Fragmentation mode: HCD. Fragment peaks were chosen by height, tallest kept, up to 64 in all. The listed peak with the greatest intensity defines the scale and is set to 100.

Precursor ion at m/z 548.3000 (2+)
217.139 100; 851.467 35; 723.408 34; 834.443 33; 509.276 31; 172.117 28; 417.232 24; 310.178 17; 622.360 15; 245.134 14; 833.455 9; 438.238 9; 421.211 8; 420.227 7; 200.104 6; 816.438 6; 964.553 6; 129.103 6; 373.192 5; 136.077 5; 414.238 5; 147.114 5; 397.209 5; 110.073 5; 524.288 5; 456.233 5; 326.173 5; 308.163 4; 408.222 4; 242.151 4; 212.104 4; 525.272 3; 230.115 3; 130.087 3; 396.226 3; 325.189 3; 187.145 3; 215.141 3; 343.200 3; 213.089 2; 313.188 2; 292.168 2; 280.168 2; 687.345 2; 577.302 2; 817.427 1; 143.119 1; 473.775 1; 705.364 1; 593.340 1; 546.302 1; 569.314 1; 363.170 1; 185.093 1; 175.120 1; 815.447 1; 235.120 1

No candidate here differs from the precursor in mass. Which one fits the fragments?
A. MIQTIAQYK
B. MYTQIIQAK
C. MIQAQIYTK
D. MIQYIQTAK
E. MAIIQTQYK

Answer: A

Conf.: 99%
Peaks accounted for: 129.103 = y1-H2O; 130.087 = y1-NH3; 136.077 = Y immonium; 147.114 = y1; 187.145 = int TI-CO; 200.104 = int AQ; 212.104 = int QT-H2O; 215.141 = int TI; 217.139 = a2; 230.115 = int QT; 242.151 = int IQ; 245.134 = b2; 292.168 = y2-H2O; 310.178 = y2; 313.188 = int IAQ; 325.189 = int IQT-H2O; 343.200 = int IQT; 363.170 = int AQY; 373.192 = b3; 414.238 = int QTIA; 417.232 = y7-H2O 2+; 420.227 = y3-H2O; 421.211 = y3-NH3; 438.238 = y3; 456.233 = b4-H2O; 473.775 = y8-H2O 2+; 509.276 = y4; 569.314 = b5-H2O; 622.360 = y5; 723.408 = y6; 833.455 = y7-H2O; 834.443 = y7-NH3; 851.467 = y7; 964.553 = y8